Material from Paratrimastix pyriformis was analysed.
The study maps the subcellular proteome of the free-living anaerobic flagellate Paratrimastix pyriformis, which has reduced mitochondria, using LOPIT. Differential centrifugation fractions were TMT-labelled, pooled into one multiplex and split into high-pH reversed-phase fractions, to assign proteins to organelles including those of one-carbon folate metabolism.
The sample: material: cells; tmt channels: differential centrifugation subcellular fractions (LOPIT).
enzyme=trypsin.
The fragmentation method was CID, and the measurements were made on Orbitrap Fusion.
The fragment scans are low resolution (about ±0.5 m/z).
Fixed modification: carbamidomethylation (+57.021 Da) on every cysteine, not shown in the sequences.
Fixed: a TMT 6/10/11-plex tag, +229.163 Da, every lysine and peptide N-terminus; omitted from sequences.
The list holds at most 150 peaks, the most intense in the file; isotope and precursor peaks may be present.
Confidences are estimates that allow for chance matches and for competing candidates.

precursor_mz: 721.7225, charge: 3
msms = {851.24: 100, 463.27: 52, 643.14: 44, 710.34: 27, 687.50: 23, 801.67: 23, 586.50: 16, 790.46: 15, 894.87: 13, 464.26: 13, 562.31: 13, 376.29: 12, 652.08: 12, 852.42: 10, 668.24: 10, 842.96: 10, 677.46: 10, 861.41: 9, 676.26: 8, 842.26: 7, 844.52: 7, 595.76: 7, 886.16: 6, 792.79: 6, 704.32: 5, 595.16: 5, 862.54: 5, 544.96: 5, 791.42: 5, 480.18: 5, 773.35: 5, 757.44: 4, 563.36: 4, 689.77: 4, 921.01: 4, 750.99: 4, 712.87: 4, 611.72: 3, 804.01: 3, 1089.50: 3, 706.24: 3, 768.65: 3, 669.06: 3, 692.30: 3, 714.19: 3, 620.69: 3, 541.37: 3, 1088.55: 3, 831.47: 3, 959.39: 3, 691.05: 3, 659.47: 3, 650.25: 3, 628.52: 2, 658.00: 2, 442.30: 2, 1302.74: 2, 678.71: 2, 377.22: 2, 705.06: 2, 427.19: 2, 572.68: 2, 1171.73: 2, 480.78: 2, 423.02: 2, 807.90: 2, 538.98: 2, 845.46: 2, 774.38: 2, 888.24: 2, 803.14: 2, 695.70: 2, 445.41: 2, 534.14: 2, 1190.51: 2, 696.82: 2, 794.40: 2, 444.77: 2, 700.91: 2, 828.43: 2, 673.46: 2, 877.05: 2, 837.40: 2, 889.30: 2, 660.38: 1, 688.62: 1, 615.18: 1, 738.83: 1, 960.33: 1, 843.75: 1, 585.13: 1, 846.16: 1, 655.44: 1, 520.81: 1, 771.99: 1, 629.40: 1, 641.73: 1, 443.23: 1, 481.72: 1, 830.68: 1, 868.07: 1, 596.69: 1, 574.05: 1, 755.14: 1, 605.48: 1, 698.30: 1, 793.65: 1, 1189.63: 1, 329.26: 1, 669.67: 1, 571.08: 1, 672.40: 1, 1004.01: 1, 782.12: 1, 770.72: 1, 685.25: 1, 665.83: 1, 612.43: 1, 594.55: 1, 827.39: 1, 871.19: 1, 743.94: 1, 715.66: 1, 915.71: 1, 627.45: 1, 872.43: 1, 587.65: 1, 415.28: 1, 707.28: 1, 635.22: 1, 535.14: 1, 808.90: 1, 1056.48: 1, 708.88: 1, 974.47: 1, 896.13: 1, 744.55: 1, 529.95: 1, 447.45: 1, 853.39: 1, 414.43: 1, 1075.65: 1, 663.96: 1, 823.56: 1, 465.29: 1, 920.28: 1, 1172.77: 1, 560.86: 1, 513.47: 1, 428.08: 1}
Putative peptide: NVGGAEMAETLANNVSK
P(correct): 99%
Monoisotopic mass: 2162.1407 Da
Intensity explained: 57%
Protein match: AP-2 complex subunit alpha-1 (PAPYR_3269, A0ABQ8USV9)
Measured neutral mass: 2162.146 Da
Peptide ends: one end was not made by the enzyme
Order not fixed by the main ion series: N1-G4, A5-E6, M7-A8, T10-L11
Fragment annotation: y1 (376.29) | y1 M+1 (377.22) | y2 (463.27) | y2 M+1 (464.26) | b8^2 (480.18) | y3 (562.31) | y3 M+1 (563.36) | b10-H2O^2 (586.50) | b11-H2O^2 (643.14) | b11^2 (652.08) | y4 (676.26) | b12^2 (687.50) | b6 (757.44) | y5-NH3 (773.35) | y5-NH3 M+1 (774.38) | y5 (790.46) | y5 M+1 (791.42) | b14^2 (801.67) | y13^2 (804.01) | b15^2 (851.24) | y6 (861.41) | y6 M+1 (862.54) | b16^2 (894.87) | b8 (959.39) | b8 M+1 (960.33) | b9 (1088.55) | b11 (1302.74)